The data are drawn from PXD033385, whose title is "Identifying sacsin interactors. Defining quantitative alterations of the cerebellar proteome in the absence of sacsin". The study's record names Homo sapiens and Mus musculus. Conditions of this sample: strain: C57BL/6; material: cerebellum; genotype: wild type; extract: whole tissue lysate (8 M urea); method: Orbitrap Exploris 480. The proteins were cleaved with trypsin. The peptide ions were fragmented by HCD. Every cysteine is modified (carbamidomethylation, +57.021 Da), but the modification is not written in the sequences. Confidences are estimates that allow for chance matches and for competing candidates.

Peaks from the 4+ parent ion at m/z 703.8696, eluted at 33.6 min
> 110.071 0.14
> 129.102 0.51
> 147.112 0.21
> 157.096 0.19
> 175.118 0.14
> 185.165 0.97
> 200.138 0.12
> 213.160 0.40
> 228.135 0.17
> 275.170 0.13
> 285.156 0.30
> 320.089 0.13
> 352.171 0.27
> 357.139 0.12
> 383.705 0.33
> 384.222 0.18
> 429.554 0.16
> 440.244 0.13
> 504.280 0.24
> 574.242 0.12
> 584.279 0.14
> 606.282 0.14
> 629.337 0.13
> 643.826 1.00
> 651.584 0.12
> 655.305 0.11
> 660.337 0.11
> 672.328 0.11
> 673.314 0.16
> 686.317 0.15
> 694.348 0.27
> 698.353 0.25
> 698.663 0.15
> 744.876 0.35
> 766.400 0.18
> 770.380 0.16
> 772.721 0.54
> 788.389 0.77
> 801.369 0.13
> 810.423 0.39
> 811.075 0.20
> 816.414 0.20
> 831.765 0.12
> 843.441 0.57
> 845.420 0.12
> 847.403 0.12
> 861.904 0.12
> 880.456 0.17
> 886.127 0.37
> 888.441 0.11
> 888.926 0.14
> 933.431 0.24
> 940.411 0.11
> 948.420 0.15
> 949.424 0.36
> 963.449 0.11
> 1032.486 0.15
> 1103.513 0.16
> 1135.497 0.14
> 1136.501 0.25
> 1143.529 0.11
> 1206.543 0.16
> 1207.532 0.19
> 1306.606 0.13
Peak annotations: 175.12 (y1 +R), 643.83 (y12++), 429.55 (y12+++), 694.35 (y13++ +T), 744.88 (y14++ +T), 788.39 (y15++ +S), 888.44 (y17++ +SL), 772.72 (y22+++), 810.42 (y23+++ +L), 843.44 (y24+++ +V), 886.13 (y25+++ +Q), 157.10 (b2 +GV), 285.16 (b3 +Q), 384.22 (b4 +V), 129.10 (a2)
Candidate sequences:
#1 GVQVLPRDTASLSTTPSESPRAQATSR: highly likely, 90%
Calculated mass: 2811.4475 Da; Error: +0.6 ppm; Bonds covered: 10 of 26; Observed mass: 2811.449 Da; Order not fixed by the main ion series: G1-V2, P6-A10, S11-L12, P16-S26